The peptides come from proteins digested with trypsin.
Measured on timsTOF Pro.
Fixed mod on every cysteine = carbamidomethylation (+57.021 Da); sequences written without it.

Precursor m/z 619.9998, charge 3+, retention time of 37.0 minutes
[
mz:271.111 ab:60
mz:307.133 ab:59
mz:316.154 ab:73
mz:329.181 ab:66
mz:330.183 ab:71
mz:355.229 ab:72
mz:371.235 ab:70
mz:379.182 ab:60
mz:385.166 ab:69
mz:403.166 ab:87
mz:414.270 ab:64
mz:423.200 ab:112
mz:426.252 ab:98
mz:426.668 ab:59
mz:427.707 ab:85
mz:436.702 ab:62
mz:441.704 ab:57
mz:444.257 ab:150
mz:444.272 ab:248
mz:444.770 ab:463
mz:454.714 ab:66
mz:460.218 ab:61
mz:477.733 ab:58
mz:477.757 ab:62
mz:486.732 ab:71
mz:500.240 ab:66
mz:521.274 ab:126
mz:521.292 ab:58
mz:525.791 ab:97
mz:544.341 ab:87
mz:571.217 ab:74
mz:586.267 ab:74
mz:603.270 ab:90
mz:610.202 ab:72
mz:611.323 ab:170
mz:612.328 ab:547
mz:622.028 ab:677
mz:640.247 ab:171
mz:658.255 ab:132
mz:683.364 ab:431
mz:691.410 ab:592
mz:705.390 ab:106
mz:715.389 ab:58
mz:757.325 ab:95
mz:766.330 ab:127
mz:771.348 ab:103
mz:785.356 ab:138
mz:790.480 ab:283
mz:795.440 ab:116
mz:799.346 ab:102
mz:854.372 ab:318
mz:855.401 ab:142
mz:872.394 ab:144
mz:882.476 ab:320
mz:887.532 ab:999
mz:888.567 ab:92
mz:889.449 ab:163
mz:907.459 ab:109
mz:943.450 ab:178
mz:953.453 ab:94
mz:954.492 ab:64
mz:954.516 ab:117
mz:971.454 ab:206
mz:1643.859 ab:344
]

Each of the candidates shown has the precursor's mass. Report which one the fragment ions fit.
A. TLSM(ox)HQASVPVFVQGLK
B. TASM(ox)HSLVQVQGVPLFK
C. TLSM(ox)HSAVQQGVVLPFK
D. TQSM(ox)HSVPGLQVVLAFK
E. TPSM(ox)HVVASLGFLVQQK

(A)

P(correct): 0.99
Matched peaks:
y5: 544.341
y6: 691.410
y7: 790.480
y8: 887.532
y8 2+: 444.272
y13 2+: 705.390
y15: 1643.859
b5: 586.267
b7: 785.356
b8: 872.394
b8 2+: 436.702
b9: 971.454
b8-H2O: 854.372
b9-CH4SO: 907.459
b9-H2O: 953.453